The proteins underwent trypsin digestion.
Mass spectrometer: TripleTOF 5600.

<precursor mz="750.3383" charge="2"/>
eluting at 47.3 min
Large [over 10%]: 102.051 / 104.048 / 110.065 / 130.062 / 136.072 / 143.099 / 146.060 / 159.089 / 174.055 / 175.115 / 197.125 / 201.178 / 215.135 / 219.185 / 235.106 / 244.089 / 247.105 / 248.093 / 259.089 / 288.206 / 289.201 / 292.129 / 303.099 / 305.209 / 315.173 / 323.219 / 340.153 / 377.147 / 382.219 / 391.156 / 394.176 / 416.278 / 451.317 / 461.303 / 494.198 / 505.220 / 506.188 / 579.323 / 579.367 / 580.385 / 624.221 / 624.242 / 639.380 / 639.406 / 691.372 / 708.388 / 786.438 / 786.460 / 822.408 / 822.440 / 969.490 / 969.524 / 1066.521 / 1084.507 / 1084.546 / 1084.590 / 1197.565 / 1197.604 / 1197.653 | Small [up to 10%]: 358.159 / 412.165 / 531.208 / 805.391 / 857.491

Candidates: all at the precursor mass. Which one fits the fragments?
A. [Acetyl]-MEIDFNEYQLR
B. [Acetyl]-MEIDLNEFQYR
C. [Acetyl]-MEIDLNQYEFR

The answer is A, [Acetyl]-MEIDFNEYQLR. b and y ions with a match: 8 for A, 5 for B and 5 for C.

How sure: 99%
Interpreted peaks:
| m/z | ion |
|---|---|
| 288.206 | y2 |
| 579.323 | y4 |
| 822.408 | y6 |
| 969.490 | y7 |
| 1084.507 | y8 |
| 1197.604 | y9 |
| 303.099 | b2 |
| 531.208 | b4 |
| 805.391 | y6-NH3 |
| 340.153 | int EID-H2O |
| 358.159 | int EID |
| 377.147 | int DFN |
| 506.188 | int DFNE |